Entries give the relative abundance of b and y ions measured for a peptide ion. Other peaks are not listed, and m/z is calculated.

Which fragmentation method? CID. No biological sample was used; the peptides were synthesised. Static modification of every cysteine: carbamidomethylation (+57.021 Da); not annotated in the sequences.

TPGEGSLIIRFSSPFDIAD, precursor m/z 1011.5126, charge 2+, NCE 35
(852.933 100) = b16++;
(944.994 84) = b18++;
(909.475 80) = b17++;
(1154.548 62) = y10;
(1258.679 48) = b12;
(1345.711 47) = b13;
(1267.632 43) = y11;
(677.314 37) = y6;
(764.346 36) = y7;
(1024.579 34) = b10;
(868.477 27) = b9;
(1380.716 25) = y12;
(960.989 24) = y18++;
(1171.647 21) = b11;
(755.393 21) = b8;
(998.447 17) = y9;
(912.462 15) = y17++;
(1637.853 12) = y15;
(851.378 12) = y8;
(795.420 7) = b15++;
(642.309 7) = b7;
(1493.800 6) = y13;
(385.172 6) = b4;
(1580.832 4) = y14;
(1704.859 3) = b16;
(721.886 3) = b14++;
(1589.832 3) = b15;
(747.404 3) = y13++;
(1823.917 2) = y17;
(529.225 2) = b6;
(580.261 2) = y5;
(586.327 2) = b11++;
(433.193 2) = y4;
(442.193 1) = b5;
(690.862 1) = y12++;
(1766.896 1) = y16;
(673.359 1) = b13++;
(634.320 1) = y11++;
(1442.764 1) = b14;
(318.166 1) = y3

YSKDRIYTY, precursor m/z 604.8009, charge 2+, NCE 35
(514.264 100) = b8++;
(479.753 64) = y7++;
(926.473 63) = b7;
(523.269 58) = y8++;
(283.129 35) = y2;
(830.404 34) = y6;
(763.410 33) = b6;
(715.377 25) = y5;
(463.740 20) = b7++;
(958.499 18) = y7;
(494.225 17) = b4;
(251.103 9) = b2;
(650.326 9) = b5;
(1045.531 7) = y8;
(1027.521 7) = b8;
(182.081 7) = y1;
(446.192 6) = y3;
(379.198 2) = b3;
(382.208 2) = b6++;
(559.276 2) = y4;
(358.192 1) = y5++;
(325.666 1) = b5++

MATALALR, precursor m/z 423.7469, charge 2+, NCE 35
(644.409 100) = y6;
(472.324 40) = y4;
(203.085 32) = b2;
(359.240 32) = y3;
(543.361 30) = y5;
(175.119 23) = y1;
(715.446 21) = y7;
(488.254 15) = b5;
(304.133 13) = b3;
(322.708 12) = y6++;
(288.203 11) = y2;
(375.170 10) = b4;
(559.291 6) = b6;
(358.227 3) = y7++;
(672.375 3) = b7;
(272.184 1) = y5++;
(236.666 1) = y4++

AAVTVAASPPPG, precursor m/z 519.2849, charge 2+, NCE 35
(454.230 100) = y5;
(584.340 85) = b7;
(596.304 59) = y7;
(367.198 51) = y4;
(442.266 32) = b5;
(671.372 21) = b8;
(796.420 7) = y9;
(270.145 6) = y3;
(865.478 5) = b10;
(695.372 4) = y8;
(343.198 3) = b4;
(173.092 2) = y2;
(242.150 2) = b3;
(513.303 1) = b6;
(525.267 1) = y6;
(768.425 1) = b9;
(895.488 1) = y10;
(966.525 1) = y11

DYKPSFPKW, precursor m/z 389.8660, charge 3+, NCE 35
(430.245 100) = y3;
(445.250 31) = y7++;
(526.782 17) = y8++;
(591.277 17) = b5;
(369.676 14) = b6++;
(279.098 10) = b2;
(205.097 9) = y1;
(738.346 6) = b6;
(482.250 4) = b8++;
(577.313 3) = y4;
(333.192 2) = y2;
(252.626 2) = b4++;
(381.203 2) = y6++;
(215.626 1) = y3++;
(418.203 1) = b7++;
(407.193 1) = b3;
(664.345 1) = y5;
(504.245 1) = b4;
(204.100 1) = b3++;
(761.398 1) = y6;
(167.100 1) = y2++;
(835.398 1) = b7;
(889.493 1) = y7;
(963.493 1) = b8

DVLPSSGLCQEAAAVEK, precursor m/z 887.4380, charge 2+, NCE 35
(723.848 100) = y14++;
(780.390 18) = y15++;
(1446.689 8) = y14;
(1175.573 3) = y11;
(769.409 3) = b8;
(1005.467 2) = y9;
(1262.604 2) = y12;
(328.187 2) = b3;
(845.436 2) = y8;
(517.298 1) = y5;
(1328.615 1) = b13;
(446.261 1) = y4;
(1498.721 1) = b15;
(599.304 1) = b6;
(1257.578 1) = b12;
(1186.541 1) = b11;
(1399.652 1) = b14;
(656.325 1) = b7;
(588.290 1) = y11++;
(588.335 1) = y6;
(276.155 1) = y2;
(1349.637 1) = y13;
(1118.551 1) = y10;
(717.378 1) = y7;
(375.224 1) = y3;
(512.271 1) = b5;
(1627.763 1) = b16;
(1057.498 1) = b10;
(929.440 1) = b9;
(425.239 1) = b4;
(503.237 1) = y9++;
(1559.773 1) = y15;
(1658.842 1) = y16

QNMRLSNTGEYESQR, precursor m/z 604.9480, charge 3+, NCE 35
(682.315 100) = y5;
(519.252 64) = y4;
(566.264 46) = b10++;
(390.210 46) = y3;
(868.380 45) = y7;
(811.358 35) = y6;
(785.868 33) = y13++;
(341.661 23) = y5++;
(485.217 18) = y8++;
(712.317 17) = b12++;
(501.743 15) = b9++;
(647.796 14) = b11++;
(473.232 12) = b8++;
(720.347 10) = y12++;
(585.755 10) = y10++;
(969.427 9) = y8;
(842.889 9) = y14++;
(730.366 8) = b6;
(844.409 8) = b7;
(434.693 7) = y7++;
(1131.521 6) = b10;
(542.239 6) = y9++;
(303.178 5) = y2;
(643.334 5) = b5;
(819.862 5) = b14++;
(755.833 4) = b13++;
(175.119 4) = y1;
(530.250 4) = b4;
(422.708 4) = b7++;
(1002.479 4) = b9;
(945.457 3) = b8;
(243.109 3) = b2;
(365.687 3) = b6++;
(374.149 3) = b3;
(642.297 2) = y11++;
(406.183 2) = y6++;
(1083.470 2) = y9;
(260.130 2) = y4++;
(322.171 1) = b5++;
(1170.502 1) = y10;
(1283.586 1) = y11;
(1294.584 1) = b11

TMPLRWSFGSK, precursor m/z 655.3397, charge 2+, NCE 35
(539.296 100) = y9++;
(1077.584 27) = y9;
(604.816 5) = y10++;
(1019.513 4) = b8;
(1163.567 4) = b10;
(872.445 3) = b7;
(599.333 3) = b5;
(438.235 3) = y4;
(711.346 3) = y6;
(1076.535 3) = b9;
(525.267 2) = y5;
(867.447 2) = y7;
(291.166 2) = y3;
(980.531 2) = y8;
(233.095 2) = b2;
(490.769 1) = y8++;
(785.413 1) = b6;
(538.771 1) = b9++;
(234.145 1) = y2;
(582.287 1) = b10++;
(330.148 1) = b3;
(443.232 1) = b4;
(510.260 1) = b8++;
(263.137 1) = y5++;
(356.177 1) = y6++;
(436.726 1) = b7++;
(300.170 1) = b5++;
(434.227 1) = y7++;
(393.210 1) = b6++

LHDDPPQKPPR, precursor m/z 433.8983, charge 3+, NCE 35
(410.245 100) = y7++;
(481.204 32) = b4;
(525.272 6) = y9++;
(251.150 5) = b2;
(369.224 2) = y3;
(361.719 1) = y6++;
(467.759 1) = y8++;
(366.177 1) = b3;
(593.802 1) = y10++;
(402.188 1) = b7++;
(497.319 1) = y4;
(803.368 1) = b7;
(578.257 1) = b5;
(313.193 1) = y5++;
(625.378 1) = y5;
(722.431 1) = y6;
(338.158 1) = b6++;
(175.119 1) = y1;
(249.163 1) = y4++;
(819.484 1) = y7;
(272.172 1) = y2;
(563.288 1) = b10++;
(466.235 1) = b8++;
(675.310 1) = b6;
(514.762 1) = b9++;
(185.116 1) = y3++;
(289.632 1) = b5++;
(241.106 1) = b4++;
(126.079 1) = b2++;
(931.463 1) = b8;
(934.510 1) = y8;
(183.592 1) = b3++

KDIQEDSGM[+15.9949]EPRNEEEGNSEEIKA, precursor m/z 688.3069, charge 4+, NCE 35
(887.724 100) = b23+++;
(887.881 100) = b15++;
(845.026 80) = b22+++;
(676.351 64) = y6;
(654.278 55) = b17+++;
(635.271 34) = b16+++;
(801.374 33) = y14++;
(952.402 30) = b16++;
(592.256 29) = b15+++;
(721.303 29) = b19+++;
(807.331 28) = b21+++;
(674.797 27) = y12++;
(967.923 23) = y17++;
(575.240 22) = b10++;
(645.618 22) = y17+++;
(589.319 21) = y5;
(847.416 18) = y8;
(758.838 18) = b13++;
(823.360 18) = b14++;
(626.611 16) = y16+++;
(1037.935 15) = b18++;
(1210.493 13) = b21++;
(790.394 13) = y7;
(614.314 12) = b5;
(218.150 12) = y2;
(338.679 10) = y6++;
(976.458 9) = y9;
(460.277 9) = y4;
(836.366 9) = y22+++;
(873.395 9) = b8;
(577.599 8) = y15+++;
(729.341 8) = b6;
(874.708 8) = y23+++;
(617.775 8) = y11++;
(764.317 8) = b20+++;
(502.234 8) = y13+++;
(485.272 7) = b4;
(1267.035 7) = b22++;
(437.201 7) = b8++;
(357.213 7) = b3;
(1149.473 5) = b10;
(395.701 5) = y7++;
(510.719 5) = b9++;
(331.234 4) = y3;
(424.211 4) = y8++;
(553.254 4) = y10++;
(1081.451 3) = b19++;
(1133.474 3) = y20++;
(816.373 3) = b7;
(244.129 3) = b2;
(798.671 3) = y21+++;
(468.214 3) = b12+++;
(1020.430 3) = b9;
(549.242 2) = b14+++;
(243.140 2) = b4++;
(1145.972 2) = b20++;
(408.690 2) = b7++;
(307.661 1) = b5++;
(1011.439 1) = y18++;
(534.585 1) = y14+++;
(295.163 1) = y5++;
(939.413 1) = y16++;
(1105.501 1) = y10;
(365.174 1) = b6++;
(506.228 1) = b13+++;
(1246.526 1) = b11;
(692.292 1) = b18+++;
(1504.687 1) = y13

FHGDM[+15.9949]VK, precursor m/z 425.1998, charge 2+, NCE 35
(565.265 100) = y5;
(285.135 66) = b2;
(351.666 66) = y6++;
(352.147 66) = b6++;
(393.217 65) = y3;
(703.287 6) = b6;
(457.183 5) = b4;
(508.244 3) = y4;
(342.156 2) = b3;
(702.324 2) = y6;
(147.113 1) = y1;
(604.218 1) = b5;
(246.181 1) = y2;
(229.095 1) = b4++;
(254.625 1) = y4++;
(283.136 1) = y5++;
(302.613 1) = b5++